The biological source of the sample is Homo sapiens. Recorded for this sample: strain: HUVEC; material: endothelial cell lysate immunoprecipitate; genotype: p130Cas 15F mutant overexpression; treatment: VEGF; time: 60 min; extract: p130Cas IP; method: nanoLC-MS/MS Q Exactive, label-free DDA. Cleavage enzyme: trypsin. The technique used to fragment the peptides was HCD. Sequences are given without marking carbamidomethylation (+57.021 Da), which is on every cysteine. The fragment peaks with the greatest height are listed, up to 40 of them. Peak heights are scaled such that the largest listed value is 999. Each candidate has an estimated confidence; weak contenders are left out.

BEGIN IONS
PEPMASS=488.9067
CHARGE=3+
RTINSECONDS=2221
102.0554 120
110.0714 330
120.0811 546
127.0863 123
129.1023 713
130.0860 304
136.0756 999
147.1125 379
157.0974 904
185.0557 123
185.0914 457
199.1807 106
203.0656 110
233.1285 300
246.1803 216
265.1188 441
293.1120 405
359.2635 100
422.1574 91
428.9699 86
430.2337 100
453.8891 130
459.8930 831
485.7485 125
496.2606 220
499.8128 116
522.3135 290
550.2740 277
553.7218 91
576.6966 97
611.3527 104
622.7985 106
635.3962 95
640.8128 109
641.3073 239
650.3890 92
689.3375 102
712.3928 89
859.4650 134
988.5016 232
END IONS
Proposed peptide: SPYQ[+0.9840]EFTDHLVK (almost certain, 99%)
Formula: C67H97N15O22; Monoisotopic mass: 1463.6933 Da; Precursor error: +3.4 ppm; Bond coverage: 9 of 11; Source protein: Small ribosomal subunit protein uS5 (RPS2, P15880); Residues: 264-275; Precursor neutral mass: 1463.698 Da; Order not fixed by the main ion series: Y3-Q4, D8-H9
Fragment annotation:
- 147.1125: y(1)
- 246.1803: y(2)
- 359.2635: y(3)
- 611.3527: y(5)
- 712.3928: y(6)
- 859.4650: y(7)
- 430.2337: y(7)^2+
- 988.5016: y(8)
- 640.8128: y(10)^2+
- 689.3375: y(11)^2+
- 459.8930: y(11)^3+
- 185.0914: b(2)
- 553.7218: b(9)^2+
- 129.1023: y(1)-H2O
- 130.0860: y(1)-NH3
- 485.7485: y(8)-H2O^2+
- 550.2740: y(9)-H2O^2+
- 157.0974: a(2)
- 265.1188: int. YQ[+0.9840]-CO
- 293.1120: int. YQ[+0.9840]
- 422.1574: int. YQ[+0.9840]E
- 102.0554: immonium E
- 110.0714: immonium H
- 120.0811: immonium F
- 136.0756: immonium Y